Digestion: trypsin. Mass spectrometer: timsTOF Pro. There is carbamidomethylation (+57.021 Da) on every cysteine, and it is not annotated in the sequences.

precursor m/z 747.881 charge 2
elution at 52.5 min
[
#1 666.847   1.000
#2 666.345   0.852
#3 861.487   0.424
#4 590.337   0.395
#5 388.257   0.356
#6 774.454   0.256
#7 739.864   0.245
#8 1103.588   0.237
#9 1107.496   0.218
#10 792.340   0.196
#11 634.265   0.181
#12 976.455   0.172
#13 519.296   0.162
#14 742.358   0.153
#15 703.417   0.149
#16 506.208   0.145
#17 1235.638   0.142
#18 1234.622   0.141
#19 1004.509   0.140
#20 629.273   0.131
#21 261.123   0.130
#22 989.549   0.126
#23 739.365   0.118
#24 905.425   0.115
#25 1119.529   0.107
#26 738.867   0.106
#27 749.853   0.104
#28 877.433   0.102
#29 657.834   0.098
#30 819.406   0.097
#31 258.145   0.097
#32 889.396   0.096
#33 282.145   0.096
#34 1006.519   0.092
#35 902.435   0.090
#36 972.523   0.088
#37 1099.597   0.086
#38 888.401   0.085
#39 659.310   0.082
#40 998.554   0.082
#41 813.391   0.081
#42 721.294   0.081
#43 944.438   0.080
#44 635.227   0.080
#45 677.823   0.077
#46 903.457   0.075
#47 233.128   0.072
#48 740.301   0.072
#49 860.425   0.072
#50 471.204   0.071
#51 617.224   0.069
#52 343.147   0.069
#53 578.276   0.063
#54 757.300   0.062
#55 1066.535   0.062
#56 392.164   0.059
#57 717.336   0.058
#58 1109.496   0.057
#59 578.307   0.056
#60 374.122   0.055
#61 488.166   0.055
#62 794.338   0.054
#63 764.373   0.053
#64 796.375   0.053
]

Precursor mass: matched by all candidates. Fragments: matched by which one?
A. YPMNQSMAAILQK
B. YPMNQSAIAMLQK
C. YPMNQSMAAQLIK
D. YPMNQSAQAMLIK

Option B: YPMNQSAIAMLQK.

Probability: 0.99
Annotation: a2 at 233.13, y2-NH3 at 258.15, b2 at 261.12, y3 at 388.26, b3 at 392.16, internal PMNQ at 471.20, b4 at 506.21, y4 at 519.30, y5 at 590.34, internal PMNQSA at 629.27, b5 at 634.27, y12-NH3++ at 657.83, y12++ at 666.35, y12++ iso1 at 666.85, y6 at 703.42, b6 at 721.29, precursor-H2O++ at 738.87, precursor-NH3++ at 739.37, y7 at 774.45, b7 at 792.34, y8 at 861.49, b8-NH3 at 888.40, b8-NH3 iso1 at 889.40, b8 at 905.43, y9-NH3 at 972.52, b9 at 976.46, y9 at 989.55, y10 at 1103.59, b10 at 1107.50, y11 at 1234.62